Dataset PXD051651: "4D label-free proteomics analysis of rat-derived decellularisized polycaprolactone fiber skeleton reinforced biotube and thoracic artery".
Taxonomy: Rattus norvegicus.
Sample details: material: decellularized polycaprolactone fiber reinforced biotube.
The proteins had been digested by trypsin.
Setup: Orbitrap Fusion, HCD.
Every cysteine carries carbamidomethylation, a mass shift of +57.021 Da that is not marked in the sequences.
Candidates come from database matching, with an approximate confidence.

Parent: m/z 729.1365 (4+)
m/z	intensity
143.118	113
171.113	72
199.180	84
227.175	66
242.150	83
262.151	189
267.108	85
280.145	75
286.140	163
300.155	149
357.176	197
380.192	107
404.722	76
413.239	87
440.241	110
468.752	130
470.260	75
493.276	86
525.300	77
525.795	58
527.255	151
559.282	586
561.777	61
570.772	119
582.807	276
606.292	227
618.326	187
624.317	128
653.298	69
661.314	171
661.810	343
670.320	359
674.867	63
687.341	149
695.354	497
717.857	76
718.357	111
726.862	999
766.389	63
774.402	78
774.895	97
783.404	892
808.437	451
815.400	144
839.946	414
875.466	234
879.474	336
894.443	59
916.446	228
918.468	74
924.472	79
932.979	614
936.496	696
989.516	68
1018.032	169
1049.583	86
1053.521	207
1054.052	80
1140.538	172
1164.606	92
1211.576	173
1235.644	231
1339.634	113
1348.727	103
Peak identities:
262.151  y2 +SR
559.282  y5 +PAE
280.145  y5^2+
687.341  y6 +Q
815.400  y7 +Q
916.446  y8 +T
527.255  y9^2+ +H
1140.538  y10 +S
570.772  y10^2+
1211.576  y11 +A
606.292  y11^2+
1339.634  y12 +Q
670.320  y12^2+
726.862  y13^2+ +I
783.404  y14^2+ +L
839.946  y15^2+ +L
875.466  y16^2+ +A
932.979  y17^2+ +D
989.516  y18^2+ +I
1018.032  y19^2+ +G
267.108  b2 +EH
380.192  b3 +L
493.276  b4 +L
624.317  b5 +M
695.354  b6 +A
808.437  b7 +L
404.722  b7^2+
879.474  b8 +A
440.241  b8^2+
936.496  b9 +G
468.752  b9^2+
1049.583  b10 +I
1164.606  b11 +D
582.807  b11^2+
1235.644  b12 +A
618.326  b12^2+
1348.727  b13 +L
674.867  b13^2+
661.314  y12-18^2+
661.810  y12-17^2+
717.857  y13-18^2+
774.402  y14-18^2+
774.895  y14-17^2+
924.472  y17-17^2+
143.118  GI-28 internal
171.113  GI internal
199.180  LL-28 internal
227.175  LL internal
242.150  IQ internal
286.140  GID internal
300.155  IDA internal
357.176  AGID internal
413.239  IDAL internal
718.357  y13-18^2+ iso1
Peptide call: EHLLMALAGIDALLIQASHTQQPAESR (70%) / HELLMALAGIDALLIQASHTQQPAESR (30%)
The peaks leave doubt about the order of one residue pair.
Precursor neutral mass: 2912.517 Da